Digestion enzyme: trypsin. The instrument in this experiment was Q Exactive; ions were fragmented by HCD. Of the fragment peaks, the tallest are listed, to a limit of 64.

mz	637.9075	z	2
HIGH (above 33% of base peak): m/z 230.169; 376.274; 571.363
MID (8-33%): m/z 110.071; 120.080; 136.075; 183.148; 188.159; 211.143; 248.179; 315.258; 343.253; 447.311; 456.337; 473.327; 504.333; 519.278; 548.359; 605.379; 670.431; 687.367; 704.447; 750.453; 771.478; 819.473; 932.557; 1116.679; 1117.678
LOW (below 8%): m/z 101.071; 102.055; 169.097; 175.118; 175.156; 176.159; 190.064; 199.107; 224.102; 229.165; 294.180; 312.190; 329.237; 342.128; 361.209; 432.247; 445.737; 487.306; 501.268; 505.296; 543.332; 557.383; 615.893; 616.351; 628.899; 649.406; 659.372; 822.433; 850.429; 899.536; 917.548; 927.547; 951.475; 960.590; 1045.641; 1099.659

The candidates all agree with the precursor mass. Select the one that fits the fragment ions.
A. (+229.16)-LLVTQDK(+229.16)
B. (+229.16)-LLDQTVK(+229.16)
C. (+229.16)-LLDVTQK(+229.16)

Answer: C
Matched fragment ions of the b and y series: 6 for A, 8 for B and 12 for C.

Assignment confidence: 99%
Fragment ions: 101.071 = imm. Q, 230.169 = whole tag, 315.258 = a1, 343.253 = b1, 376.274 = y1, 456.337 = b2, 487.306 = y2-NH3, 504.333 = y2, 571.363 = b3, 605.379 = y3, 628.899 = precursor-H2O++, 670.431 = b4, 704.447 = y4, 771.478 = b5, 819.473 = y5, 899.536 = b6, 932.557 = y6